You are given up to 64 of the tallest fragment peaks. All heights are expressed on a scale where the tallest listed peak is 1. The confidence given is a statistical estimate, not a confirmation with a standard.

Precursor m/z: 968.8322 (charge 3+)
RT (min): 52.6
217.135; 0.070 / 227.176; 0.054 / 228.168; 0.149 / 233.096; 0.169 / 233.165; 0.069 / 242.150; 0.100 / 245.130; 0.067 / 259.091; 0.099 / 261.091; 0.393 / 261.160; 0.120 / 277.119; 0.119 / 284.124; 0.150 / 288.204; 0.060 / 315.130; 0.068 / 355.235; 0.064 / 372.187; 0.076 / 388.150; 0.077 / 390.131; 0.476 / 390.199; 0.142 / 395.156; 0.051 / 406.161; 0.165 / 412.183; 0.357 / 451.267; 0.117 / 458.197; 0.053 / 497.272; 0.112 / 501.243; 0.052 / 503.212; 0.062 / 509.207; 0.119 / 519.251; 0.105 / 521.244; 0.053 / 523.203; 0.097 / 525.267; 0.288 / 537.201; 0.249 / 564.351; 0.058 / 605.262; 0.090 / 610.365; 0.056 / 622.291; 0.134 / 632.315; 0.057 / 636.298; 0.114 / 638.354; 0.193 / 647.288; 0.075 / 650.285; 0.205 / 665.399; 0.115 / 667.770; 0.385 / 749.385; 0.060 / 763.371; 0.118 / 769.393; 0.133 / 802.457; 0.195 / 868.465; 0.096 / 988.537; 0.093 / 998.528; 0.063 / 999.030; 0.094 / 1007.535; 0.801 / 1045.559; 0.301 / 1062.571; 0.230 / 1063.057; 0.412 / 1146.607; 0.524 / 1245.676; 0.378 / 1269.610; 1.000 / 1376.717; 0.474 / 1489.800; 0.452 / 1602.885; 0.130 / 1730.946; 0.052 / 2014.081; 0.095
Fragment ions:
288.204	y2 +LR
451.267	y3 +Y
564.351	y4 +L
665.399	y5 +T
802.457	y6 +H
988.537	y7 +W
1045.559	y8 +G
1146.607	y9 +T
1245.676	y10 +V
1376.717	y11 +M
1489.800	y12 +L
1602.885	y13 +I
1730.946	y14 +Q
1007.535	y17^2 +PGE
261.091	b2 +ME
390.131	b3 +E
537.201	b4 +F
650.285	b5 +L
763.371	b6 +L
998.528	y17-18^2
1063.057	y18-17^2
233.096	a2
509.207	a4
622.291	a5
227.176	int LL
233.165	int FL-28
242.150	int LQ
245.130	int LM
259.091	int EE
261.160	int FL
277.119	int EF
284.124	int PGE
315.130	int GEQ
355.235	int LLQ
388.150	int EEF-18
406.161	int EEF
412.183	int QPGE
525.267	int PGEQI
638.354	int PGEQIL
999.030	y17-18^2+i
Potential peptides:
1. MEEFLLQPGEQILMVTGWHTLYLR - 99%
Monoisotopic mass: 2903.4714 Da; Precursor mass error: +1.2 ppm; Explained intensity: 71%; Bonds covered: 19 of 23; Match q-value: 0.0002; Protein match: Jacalin-type lectin domain-containing protein (A0A3Q2GSZ5); Residues: 212-235; Organism: Equus caballus; Observed mass: 2903.475 Da; Residues the ladder does not order: M1-E2, P8-E10, L23-R24

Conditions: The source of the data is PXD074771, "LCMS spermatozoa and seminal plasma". The sample was obtained from Equus caballus. Proteins were cut into peptides with trypsin. Instrument: Q Exactive HF (fragmentation by HCD).